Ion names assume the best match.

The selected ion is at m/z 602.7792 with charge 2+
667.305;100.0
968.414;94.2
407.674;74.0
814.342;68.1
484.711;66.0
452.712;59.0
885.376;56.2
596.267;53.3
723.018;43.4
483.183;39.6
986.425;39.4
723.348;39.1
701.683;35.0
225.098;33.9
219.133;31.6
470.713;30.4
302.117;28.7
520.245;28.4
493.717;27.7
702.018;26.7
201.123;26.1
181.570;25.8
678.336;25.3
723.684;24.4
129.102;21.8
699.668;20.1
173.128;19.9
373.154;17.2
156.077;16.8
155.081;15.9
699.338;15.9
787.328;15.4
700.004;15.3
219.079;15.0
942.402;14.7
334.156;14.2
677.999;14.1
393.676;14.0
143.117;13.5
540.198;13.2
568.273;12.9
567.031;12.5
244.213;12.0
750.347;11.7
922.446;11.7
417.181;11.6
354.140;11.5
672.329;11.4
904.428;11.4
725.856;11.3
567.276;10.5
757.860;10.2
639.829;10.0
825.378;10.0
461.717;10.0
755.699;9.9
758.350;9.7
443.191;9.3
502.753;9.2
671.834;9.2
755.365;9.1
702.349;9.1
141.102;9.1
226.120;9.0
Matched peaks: y2 +VT = 219.133, b2 +SH = 225.098, b3 +E = 354.140, b4 +E = 483.183, b5 +I = 596.267, b6 +A = 667.305, b6(2+) = 334.156, b7 +M[+15.9949] = 814.342, b7(2+) = 407.674, b8 +A = 885.376, b8(2+) = 443.191, b9 +T = 986.425, b9(2+) = 493.717, y2-H2O = 201.123, y5-H2O = 520.245, b9-H2O = 968.414, b9-H2O(2+) = 484.711, a5 = 568.273, internal AM[+15.9949] = 219.079
Matches: {"SHEEIAM[+15.9949]ATVT": "confident, 99%"}
Chemical formula: C49H81N13O20S
Theoretical neutral mass: 1203.5442 Da
Share of listed intensity explained: 51%
Backbone bonds with an ion: 8 of 10
Protein's organism: Homo sapiens
Order taken from the database: S1-H2, V10-T11

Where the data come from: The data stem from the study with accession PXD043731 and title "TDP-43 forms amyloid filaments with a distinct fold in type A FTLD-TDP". Origin (species): Homo sapiens. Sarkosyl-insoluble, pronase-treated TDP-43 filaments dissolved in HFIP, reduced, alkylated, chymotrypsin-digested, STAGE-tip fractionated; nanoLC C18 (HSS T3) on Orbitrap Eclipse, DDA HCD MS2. Enzymatic digestion was performed using chymotrypsin. Instrument used: Orbitrap Eclipse. Fragmentation used: HCD.